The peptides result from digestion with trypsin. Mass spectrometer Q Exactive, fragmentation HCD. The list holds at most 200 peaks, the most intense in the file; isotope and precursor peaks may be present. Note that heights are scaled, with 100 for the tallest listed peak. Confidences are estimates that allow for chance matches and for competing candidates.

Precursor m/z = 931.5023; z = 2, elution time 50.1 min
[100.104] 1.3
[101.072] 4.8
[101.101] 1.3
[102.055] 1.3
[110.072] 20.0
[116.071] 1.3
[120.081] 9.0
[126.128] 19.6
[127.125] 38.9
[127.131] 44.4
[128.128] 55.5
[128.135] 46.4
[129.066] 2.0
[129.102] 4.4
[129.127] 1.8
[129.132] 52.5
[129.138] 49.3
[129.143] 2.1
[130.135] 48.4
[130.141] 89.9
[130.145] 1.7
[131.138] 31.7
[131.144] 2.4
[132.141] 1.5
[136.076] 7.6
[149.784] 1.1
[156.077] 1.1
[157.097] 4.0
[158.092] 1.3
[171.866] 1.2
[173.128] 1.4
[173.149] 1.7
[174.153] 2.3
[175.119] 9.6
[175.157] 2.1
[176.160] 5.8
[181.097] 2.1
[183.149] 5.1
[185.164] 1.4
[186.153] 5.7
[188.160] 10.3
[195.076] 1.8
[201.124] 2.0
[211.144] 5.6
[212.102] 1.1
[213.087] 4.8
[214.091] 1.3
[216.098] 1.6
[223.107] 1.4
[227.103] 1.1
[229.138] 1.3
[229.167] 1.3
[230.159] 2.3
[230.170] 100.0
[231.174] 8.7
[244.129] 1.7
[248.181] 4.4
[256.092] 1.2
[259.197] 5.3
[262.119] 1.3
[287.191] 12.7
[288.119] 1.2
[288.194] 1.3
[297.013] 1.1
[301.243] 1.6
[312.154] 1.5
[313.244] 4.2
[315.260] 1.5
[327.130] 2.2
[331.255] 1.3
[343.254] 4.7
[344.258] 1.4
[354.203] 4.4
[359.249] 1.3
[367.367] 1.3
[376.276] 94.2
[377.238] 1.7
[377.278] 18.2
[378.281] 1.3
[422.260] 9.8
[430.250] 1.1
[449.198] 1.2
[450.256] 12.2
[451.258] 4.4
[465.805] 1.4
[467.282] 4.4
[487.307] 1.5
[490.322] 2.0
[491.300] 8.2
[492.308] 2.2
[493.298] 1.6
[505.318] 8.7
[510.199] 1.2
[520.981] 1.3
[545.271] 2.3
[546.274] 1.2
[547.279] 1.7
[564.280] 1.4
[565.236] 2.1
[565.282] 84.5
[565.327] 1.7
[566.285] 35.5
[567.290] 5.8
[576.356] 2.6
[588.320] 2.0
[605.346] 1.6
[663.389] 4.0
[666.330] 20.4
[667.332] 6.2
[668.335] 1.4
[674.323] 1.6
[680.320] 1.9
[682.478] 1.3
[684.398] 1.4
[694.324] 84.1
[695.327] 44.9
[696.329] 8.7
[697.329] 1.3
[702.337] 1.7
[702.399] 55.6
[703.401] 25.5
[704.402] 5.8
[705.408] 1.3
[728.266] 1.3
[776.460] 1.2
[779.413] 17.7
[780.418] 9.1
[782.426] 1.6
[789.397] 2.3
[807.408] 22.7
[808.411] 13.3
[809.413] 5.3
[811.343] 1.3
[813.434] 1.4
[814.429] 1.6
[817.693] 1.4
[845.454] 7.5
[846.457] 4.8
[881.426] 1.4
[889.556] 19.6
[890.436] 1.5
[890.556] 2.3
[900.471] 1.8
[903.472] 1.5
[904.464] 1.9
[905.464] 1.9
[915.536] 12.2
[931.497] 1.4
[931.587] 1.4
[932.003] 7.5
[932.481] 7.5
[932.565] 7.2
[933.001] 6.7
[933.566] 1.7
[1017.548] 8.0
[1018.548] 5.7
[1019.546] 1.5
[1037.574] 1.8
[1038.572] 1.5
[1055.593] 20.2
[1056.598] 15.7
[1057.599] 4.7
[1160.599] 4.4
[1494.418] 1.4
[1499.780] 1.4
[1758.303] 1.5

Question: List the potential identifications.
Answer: [+229.1629]-GYDEIPLE[+14.0157]PNDK[+229.1629] (90%)

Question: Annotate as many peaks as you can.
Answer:
376.276 → y(1)
491.300 → y(2)
605.346 → y(3)
702.399 → y(4)
845.454 → y(5)
1055.593 → y(7)
287.191 → b(1)
450.256 → b(2)
565.282 → b(3)
694.324 → b(4)
807.408 → b(5)
904.464 → b(6)
1017.548 → b(7)
1160.599 → b(8)
359.249 → y(1)-NH3
588.320 → y(3)-NH3
1037.574 → y(7)-H2O
789.397 → b(5)-H2O
259.197 → a(1)
422.260 → a(2)
666.330 → a(4)
779.413 → a(5)
931.497 → parent(2+)
183.149 → internal-IP-CO
211.144 → internal-IP
212.102 → internal-PN
327.130 → internal-PND
354.203 → internal-PLE[+14.0157]
451.258 → internal-PLE[+14.0157]P
102.055 → immonium E
136.076 → immonium Y
230.170 → whole tag
126.128 → reporter
127.125 → reporter
127.131 → reporter
128.128 → reporter
128.135 → reporter
129.127 → reporter
129.132 → reporter
129.138 → reporter
129.143 → reporter
130.135 → reporter
130.141 → reporter
130.145 → reporter
131.138 → reporter
131.144 → reporter
132.141 → reporter isotope
231.174 → whole tag isotope
288.194 → b(1) isotope
377.278 → y(1) isotope
378.281 → y(1) 2nd isotope
492.308 → y(2) isotope
566.285 → b(3) isotope
567.290 → b(3) 2nd isotope
667.332 → a(4) isotope
668.335 → a(4) 2nd isotope
695.327 → b(4) isotope
696.329 → b(4) 2nd isotope
697.329 → b(4) 3rd isotope
703.401 → y(4) isotope
704.402 → y(4) 2nd isotope
705.408 → y(4) 3rd isotope
780.418 → a(5) isotope
808.411 → b(5) isotope
809.413 → b(5) 2nd isotope
846.457 → y(5) isotope
905.464 → b(6) isotope
1018.548 → b(7) isotope
1019.546 → b(7) 2nd isotope
1038.572 → y(7)-H2O isotope
1056.598 → y(7) isotope
1057.599 → y(7) 2nd isotope

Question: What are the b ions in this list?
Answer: b1, b2, b3, b4, b5, b6, b7 and b8.

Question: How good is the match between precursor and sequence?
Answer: Calculated m/z 931.5010 implies an error of +1.4 ppm.

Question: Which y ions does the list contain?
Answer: y1, y2, y3, y4, y5 and y7.